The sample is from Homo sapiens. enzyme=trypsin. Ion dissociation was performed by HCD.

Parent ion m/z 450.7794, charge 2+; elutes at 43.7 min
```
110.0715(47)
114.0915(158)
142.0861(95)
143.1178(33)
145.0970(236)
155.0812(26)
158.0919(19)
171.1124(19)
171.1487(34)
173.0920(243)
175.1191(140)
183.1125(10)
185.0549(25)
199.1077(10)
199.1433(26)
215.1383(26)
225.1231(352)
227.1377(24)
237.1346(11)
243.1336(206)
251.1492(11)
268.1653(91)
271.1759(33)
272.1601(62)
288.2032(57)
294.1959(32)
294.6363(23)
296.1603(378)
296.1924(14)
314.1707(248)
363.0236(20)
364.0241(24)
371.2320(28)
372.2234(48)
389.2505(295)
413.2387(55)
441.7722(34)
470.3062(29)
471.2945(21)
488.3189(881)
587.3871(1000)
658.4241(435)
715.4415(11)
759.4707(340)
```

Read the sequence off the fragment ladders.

From precursor m/z 450.7794 and charge 2+, the neutral mass comes to 899.544 Da.

Reading from the C-terminal end, the y series starts at water plus a proton (19.018):
y1 175.1191: +156.1013 = R
y2 288.2032: +113.0841 = L/I
y3 389.2505: +101.0473 = T
y4 488.3189: +99.0684 = V
y5 587.3871: +99.0682 = V
y6 658.4241: +71.0370 = A
y7 759.4707: +101.0466 = T
Intact peptide (MH+) less the final y ion: 141.08 = V with the terminal +42.01

The b series is read from the N-terminus and starts from a proton (1.007):
b1 142.0861: +141.0788 = V with the terminal +42.01
b2 243.1336: +101.0475 = T
b3 314.1707: +71.0371 = A
b4 413.2387: +99.0680 = V

So the match is (ac)-VTAVVTLR, and its mass works out to 899.544 Da. The ladders do not distinguish L from I.

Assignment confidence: very high
Annotated peaks:
- y_5, 587.39
- y_4, 488.32
- y_6, 658.42
- b_3-H2O, 296.16
- b_2-H2O, 225.12
- y_7, 759.47
- y_3, 389.25
- b_3, 314.17
- TA internal, 173.09
- TA-CO internal, 145.10
- b_2, 243.13
- a_1, 114.09
- y_1, 175.12
- b_1, 142.09
- TAV internal, 272.16
- y_2, 288.20
- b_4, 413.24
- y_3-NH3, 372.22
- precursor-H2O 2+, 441.77
- VV-CO internal, 171.15
- AV-CO internal, 143.12
- y_2-NH3, 271.18
- y_5 2+, 294.20
- y_4-H2O, 470.31
- y_7-H2O 2+, 371.23
- TA-H2O internal, 155.08
- VV internal, 199.14
- a_2, 215.14
- y_4-NH3, 471.29
- y_1-NH3, 158.09
- AV internal, 171.11